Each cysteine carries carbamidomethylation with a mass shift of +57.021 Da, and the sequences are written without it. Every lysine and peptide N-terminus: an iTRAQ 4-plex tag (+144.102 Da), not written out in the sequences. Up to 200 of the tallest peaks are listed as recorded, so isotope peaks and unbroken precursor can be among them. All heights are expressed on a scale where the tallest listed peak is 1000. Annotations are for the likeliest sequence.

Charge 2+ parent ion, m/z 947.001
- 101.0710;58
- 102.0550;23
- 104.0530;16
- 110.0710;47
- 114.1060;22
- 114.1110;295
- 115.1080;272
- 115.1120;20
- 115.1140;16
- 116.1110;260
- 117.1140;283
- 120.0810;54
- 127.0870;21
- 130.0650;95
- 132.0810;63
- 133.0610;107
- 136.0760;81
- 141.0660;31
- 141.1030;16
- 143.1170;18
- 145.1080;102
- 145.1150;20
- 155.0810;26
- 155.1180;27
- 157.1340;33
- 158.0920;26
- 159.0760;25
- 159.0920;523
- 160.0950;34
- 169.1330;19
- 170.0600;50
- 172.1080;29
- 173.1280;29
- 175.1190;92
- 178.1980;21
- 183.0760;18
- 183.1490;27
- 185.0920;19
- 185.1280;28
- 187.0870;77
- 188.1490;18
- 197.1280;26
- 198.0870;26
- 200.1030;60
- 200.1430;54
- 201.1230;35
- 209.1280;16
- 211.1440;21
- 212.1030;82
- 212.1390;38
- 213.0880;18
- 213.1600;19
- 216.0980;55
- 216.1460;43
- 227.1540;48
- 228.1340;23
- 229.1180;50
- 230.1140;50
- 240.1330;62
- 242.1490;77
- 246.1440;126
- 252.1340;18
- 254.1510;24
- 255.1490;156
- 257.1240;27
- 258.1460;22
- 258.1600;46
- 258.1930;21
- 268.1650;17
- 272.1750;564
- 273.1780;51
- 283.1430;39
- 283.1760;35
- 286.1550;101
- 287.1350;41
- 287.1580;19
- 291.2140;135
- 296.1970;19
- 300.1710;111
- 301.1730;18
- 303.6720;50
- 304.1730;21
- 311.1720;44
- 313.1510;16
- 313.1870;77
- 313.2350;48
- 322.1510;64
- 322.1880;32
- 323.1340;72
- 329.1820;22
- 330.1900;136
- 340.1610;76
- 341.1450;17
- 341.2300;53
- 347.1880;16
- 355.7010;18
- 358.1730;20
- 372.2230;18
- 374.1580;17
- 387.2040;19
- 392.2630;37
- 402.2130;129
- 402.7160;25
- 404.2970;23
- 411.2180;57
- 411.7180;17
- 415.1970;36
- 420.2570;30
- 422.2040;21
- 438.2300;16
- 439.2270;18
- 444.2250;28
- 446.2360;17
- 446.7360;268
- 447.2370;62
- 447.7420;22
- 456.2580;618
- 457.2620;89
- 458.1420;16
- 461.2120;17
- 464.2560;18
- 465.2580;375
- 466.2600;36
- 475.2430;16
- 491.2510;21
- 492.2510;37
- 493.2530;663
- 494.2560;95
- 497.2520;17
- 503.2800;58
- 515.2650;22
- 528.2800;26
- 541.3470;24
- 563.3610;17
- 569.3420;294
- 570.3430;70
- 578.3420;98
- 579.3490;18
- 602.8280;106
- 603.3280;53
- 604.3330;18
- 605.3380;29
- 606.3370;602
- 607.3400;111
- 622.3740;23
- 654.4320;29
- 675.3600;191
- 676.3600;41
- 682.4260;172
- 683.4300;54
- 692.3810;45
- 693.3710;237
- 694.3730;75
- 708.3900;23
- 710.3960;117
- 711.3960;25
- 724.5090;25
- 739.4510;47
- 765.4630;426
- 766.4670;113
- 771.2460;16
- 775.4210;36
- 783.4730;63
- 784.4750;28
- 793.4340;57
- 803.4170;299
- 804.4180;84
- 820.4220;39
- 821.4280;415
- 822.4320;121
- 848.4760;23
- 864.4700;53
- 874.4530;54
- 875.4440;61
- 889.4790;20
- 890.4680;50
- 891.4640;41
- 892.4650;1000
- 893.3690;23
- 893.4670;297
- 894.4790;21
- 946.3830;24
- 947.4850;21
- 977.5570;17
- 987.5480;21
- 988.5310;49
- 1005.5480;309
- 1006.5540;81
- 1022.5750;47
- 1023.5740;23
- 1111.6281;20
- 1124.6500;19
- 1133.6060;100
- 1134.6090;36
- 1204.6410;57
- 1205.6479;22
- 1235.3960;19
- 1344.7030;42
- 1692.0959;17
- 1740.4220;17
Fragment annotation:
immonium Q: 101.0710
reporter ion: 114.1060
reporter ion: 114.1110
reporter ion: 115.1080
reporter ion: 115.1120
reporter ion: 115.1140
reporter ion: 116.1110
reporter ion: 117.1140
y1: 133.0610
immonium Y: 136.0760
int(GT-H2O): 141.0660
tag ion: 145.1080
int(AL-CO): 157.1340
int(GT): 159.0760
immonium W: 159.0920
immonium W 13C: 160.0950
int(QA-CO): 172.1080
int(LS-CO): 173.1280
int(AL): 185.1280
a1: 188.1490
int(SQ-H2O): 198.0870
int(QA): 200.1030
int(LS): 201.1230
int(AGT-H2O): 212.1030
int(SQ): 216.0980
b1: 216.1460
y2-H2O: 228.1340
y2-NH3: 229.1180
int(AGT): 230.1140
int(GTV-H2O): 240.1330
int(LQ): 242.1490
y2: 246.1440
int(QAG): 257.1240
int(GTV): 258.1460
int(VW-CO): 258.1600
int(WI-CO): 272.1750
int(WI-CO) 13C: 273.1780
int(VW): 286.1550
int(SQA): 287.1350
int(VW) 13C: 287.1580
int(WI): 300.1710
int(WI) 13C: 301.1730
int(LSQ-H2O): 311.1720
int(QAL): 313.1870
int(LSQ): 329.1820
b2: 330.1900
int(QAGT): 358.1730
int(TVW): 387.2040
y3-NH3: 415.1970
int(GTVW): 444.2250
a3: 465.2580
a3 13C: 466.2600
b3-H2O: 475.2430
b3: 493.2530
b3 13C: 494.2560
a4: 578.3420
a4 13C: 579.3490
b4: 606.3370
b4 13C: 607.3400
b5-H2O: 675.3600
b5-H2O 13C: 676.3600
b5: 693.3710
b5 13C: 694.3730
a6: 793.4340
b6-H2O: 803.4170
b6-H2O 13C: 804.4180
b6: 821.4280
b6 13C: 822.4320
a7: 864.4700
b7-H2O: 874.4530
b7-NH3: 875.4440
b7: 892.4650
b7 13C: 893.4670
a8: 977.5570
b8-H2O: 987.5480
b8-NH3: 988.5310
b8: 1005.5480
b8 13C: 1006.5540
b9: 1133.6060
b9 13C: 1134.6090
b10: 1204.6410
b10 13C: 1205.6479
b12-H2O: 1344.7030
Potential peptides:
1) ANYLSQALQAGTVWIN, probability 99%
Mods: only the fixed ones
Formula: C83[13C]3H133N22[15N]O25
Calculated mass: 1891.9914 Da
Share of listed intensity explained: 63%
Cleavages seen: 12 of 15
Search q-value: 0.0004
Stretches of unproven order: G11-W14

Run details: Species: Mus musculus. Recorded for this sample: material: sperm; itraq mix: Cmtm4 knockout and wild type. The digesting enzyme was trypsin. Source instrument: Q Exactive.